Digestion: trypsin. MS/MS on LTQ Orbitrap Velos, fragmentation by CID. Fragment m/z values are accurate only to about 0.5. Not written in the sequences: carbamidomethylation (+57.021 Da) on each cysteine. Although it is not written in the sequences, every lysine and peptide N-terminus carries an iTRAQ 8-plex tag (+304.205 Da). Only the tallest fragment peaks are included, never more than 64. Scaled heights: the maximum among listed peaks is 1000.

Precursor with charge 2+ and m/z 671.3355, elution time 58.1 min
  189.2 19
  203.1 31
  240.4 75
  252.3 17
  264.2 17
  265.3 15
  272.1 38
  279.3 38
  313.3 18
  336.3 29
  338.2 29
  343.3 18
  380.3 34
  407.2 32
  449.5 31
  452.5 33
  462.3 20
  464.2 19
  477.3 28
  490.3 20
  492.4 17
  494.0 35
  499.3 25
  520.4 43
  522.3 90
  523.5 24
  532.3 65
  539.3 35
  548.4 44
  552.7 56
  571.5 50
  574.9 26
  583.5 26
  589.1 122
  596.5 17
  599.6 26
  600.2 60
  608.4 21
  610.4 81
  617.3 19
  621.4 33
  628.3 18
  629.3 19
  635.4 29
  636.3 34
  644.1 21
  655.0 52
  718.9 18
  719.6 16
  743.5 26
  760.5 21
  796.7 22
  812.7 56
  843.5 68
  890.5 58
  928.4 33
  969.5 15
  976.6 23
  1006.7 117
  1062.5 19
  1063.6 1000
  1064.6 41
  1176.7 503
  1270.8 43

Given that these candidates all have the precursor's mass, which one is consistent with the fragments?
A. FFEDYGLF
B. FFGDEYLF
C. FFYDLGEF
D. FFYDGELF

A, i.e. FFEDYGLF.

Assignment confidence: near certain, 99%
Labelled peaks: 1063.6 is b6 | 1176.7 is b7 | 1006.7 is b5 | 843.5 is b4 | 890.5 is y7 | 571.5 is a2 | 1064.6 is b6 M+1 | 279.3 is y2 | 452.5 is b1 | 336.3 is y3 | 743.5 is y6 | 599.6 is b2 | 499.3 is y4